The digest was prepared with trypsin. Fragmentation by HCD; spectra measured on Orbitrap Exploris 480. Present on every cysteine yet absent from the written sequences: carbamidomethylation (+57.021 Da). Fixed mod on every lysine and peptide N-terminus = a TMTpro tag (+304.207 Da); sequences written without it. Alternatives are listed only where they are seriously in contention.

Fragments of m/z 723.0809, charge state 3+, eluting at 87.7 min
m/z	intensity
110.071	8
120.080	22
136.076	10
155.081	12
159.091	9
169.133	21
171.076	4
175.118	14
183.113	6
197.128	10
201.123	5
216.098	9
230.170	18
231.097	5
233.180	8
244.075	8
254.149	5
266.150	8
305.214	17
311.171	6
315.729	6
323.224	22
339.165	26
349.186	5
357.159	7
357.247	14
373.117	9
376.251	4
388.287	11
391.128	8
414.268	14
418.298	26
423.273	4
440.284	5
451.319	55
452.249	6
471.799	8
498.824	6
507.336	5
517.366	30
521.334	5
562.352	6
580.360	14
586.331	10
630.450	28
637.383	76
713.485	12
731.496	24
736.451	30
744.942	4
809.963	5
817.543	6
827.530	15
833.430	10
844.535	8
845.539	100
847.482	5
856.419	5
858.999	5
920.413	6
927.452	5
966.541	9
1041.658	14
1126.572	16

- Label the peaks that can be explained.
  169.133: int(PV-CO)
197.128: int(PV)
216.098: int(TN)
231.097: int(TE)
305.214: whole tag
311.171: int(NPV)
357.159: int(PVC)
373.117: int(CTE-H2O)
391.128: int(CTE)
418.298: b1
451.319: y1
517.366: b2
562.352: y2-H2O
580.360: y2
630.450: b3
637.383: y3
713.485: b4-H2O
731.496: b4
736.451: y4
817.543: a5
827.530: b5-H2O
845.539: b5
847.482: y5-H2O
966.541: y6
1041.658: b7
1126.572: y7

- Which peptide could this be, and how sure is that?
  IVLTNPVCTEVGEK (prob. 99%)

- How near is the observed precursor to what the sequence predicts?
  The m/z should be 723.0811 in theory, so the error is -0.3 ppm.

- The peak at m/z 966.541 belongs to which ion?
  The peak at m/z 966.541 comes from y6, that is, the last 6 residues (TEVGEK), charge 1+.